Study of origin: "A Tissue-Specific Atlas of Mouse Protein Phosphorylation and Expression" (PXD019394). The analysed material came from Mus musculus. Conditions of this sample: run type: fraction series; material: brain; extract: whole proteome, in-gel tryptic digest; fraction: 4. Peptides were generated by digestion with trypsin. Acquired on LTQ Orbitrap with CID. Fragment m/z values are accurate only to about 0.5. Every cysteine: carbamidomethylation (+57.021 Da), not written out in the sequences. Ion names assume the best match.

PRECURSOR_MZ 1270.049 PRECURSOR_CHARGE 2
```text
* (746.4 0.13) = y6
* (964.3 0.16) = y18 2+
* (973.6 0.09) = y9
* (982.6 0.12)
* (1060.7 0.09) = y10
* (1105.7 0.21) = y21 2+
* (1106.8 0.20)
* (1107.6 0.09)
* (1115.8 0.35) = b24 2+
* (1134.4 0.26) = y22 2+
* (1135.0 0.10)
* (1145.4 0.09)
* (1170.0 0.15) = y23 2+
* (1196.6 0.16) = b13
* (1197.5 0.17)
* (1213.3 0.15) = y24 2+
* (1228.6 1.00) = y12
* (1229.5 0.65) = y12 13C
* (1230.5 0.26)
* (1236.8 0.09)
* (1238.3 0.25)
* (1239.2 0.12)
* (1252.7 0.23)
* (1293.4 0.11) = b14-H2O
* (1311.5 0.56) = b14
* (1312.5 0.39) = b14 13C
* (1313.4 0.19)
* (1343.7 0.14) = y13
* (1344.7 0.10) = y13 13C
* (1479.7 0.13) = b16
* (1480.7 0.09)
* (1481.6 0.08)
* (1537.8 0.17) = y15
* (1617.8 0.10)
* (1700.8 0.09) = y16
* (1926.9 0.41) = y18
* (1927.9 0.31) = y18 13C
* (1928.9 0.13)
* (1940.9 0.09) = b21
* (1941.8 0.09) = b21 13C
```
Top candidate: GGSAGPGEPEYGHDPASGGIFSSDYK
Estimated probability: 99%
Calculated mass: 2538.0935 Da | Share of listed intensity explained: 72% | From protein: AP-3 complex subunit beta-2 (Ap3b2, Q9JME5) | Residues: 12-37 | Protein's organism: Mus musculus | Precursor neutral mass: 2538.083 Da